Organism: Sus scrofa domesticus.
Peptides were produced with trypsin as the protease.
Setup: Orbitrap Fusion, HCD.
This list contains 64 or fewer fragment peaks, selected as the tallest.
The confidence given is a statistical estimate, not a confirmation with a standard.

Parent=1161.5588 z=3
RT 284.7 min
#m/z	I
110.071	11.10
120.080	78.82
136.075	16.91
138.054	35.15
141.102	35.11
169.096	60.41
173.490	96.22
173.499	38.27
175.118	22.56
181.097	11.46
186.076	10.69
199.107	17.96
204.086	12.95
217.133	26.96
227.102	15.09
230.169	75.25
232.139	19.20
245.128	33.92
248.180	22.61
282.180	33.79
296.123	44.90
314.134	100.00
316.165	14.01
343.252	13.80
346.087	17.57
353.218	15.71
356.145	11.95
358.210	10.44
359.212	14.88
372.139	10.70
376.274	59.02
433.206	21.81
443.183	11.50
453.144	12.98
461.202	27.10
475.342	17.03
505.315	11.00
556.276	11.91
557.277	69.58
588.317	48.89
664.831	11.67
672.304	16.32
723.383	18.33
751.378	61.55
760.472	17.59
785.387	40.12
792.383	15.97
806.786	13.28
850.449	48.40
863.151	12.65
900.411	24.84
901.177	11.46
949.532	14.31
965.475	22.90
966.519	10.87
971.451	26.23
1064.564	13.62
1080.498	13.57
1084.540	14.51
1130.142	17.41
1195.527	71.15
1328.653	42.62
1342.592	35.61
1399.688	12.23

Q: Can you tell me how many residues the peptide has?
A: Peptide length = 29 residues.

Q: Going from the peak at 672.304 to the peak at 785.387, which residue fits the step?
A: The residue matching the gap of 113.083 is leucine or isoleucine (L/I), residue mass 113.084.

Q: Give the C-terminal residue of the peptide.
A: The residue is arginine (R).

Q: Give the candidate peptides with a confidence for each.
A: (tmt)-ETQYVDDDFPTDFPAIAPFLADIDTSHGR - 0.99

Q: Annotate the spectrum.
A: PTD internal at 314.134 | immonium F at 120.080 | tag ion at 230.169 | b8 at 1195.527 | y5 at 557.277 | b4 at 751.378 | PA internal at 169.096 | b3 at 588.317 | b5 at 850.449 | PTD-H2O internal at 296.123 | y12 at 1328.653 | y7 at 785.387 | b9 at 1342.592 | PA-CO internal at 141.102 | FP internal at 245.128 | PAI internal at 282.180 | DFPT internal at 461.202 | FP-CO internal at 217.133 | y9 at 971.451 | y8 at 900.411 | b6 at 965.475 | y1 at 175.118 | y2 at 232.139 | a4 at 723.383 | PT internal at 199.107 | DDD internal at 346.087 | immonium Y at 136.075 | y6 at 672.304 | PAIA internal at 353.218 | b1 at 359.212 | y10 at 1084.540 | FPA internal at 316.165 | b7 at 1080.498 | y13 at 1399.688 | y12++ at 664.831 | PT-H2O internal at 181.097 | immonium H at 110.071 | PFL internal at 358.210

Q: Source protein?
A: Nidogen-2 (NID2, A0A8D1KR58), residues 89 to 117; number of other genes with the same peptide: 2.

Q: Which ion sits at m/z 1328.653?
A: Peak at m/z 1328.653, assigned y12: the last 12 residues (PFLADIDTSHGR), charge 1+.

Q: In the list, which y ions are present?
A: y1, y2, y5, y6, y7, y8, y9, y10, y12 and y13.

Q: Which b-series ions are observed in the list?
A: b1, b3, b4, b5, b6, b7, b8 and b9.